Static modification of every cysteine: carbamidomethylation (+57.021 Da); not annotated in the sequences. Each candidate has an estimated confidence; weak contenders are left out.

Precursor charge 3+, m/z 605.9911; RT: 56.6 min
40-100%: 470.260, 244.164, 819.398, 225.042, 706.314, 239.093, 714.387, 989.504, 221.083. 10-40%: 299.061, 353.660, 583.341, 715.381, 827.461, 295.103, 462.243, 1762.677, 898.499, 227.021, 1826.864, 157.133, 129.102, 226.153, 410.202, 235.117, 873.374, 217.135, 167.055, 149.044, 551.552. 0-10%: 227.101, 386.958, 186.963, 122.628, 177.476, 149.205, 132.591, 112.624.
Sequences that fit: {"PHAGVEDIVAIMIPEPK": 0.99}
Theoretical neutral mass: 1814.9601 Da
Taxon: Homo sapiens
Order taken from the database: P1-H2, A3-V5, E6-D7, P14-E15, P16-K17
Identified fragments: y2+ 244.164; y4+ 470.260; y5+ 583.341; y6+ 714.387; y7+ 827.461; y8+ 898.499; b2+ 235.117; b5+ 462.243; b7+ 706.314; b7++ 353.660; b8+ 819.398; b8++ 410.202; b10+ 989.504; y1-H2O+ 129.102; y2-H2O+ 226.153; PE internal 227.101

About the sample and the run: Sample from Homo sapiens. Dissociation method: HCD.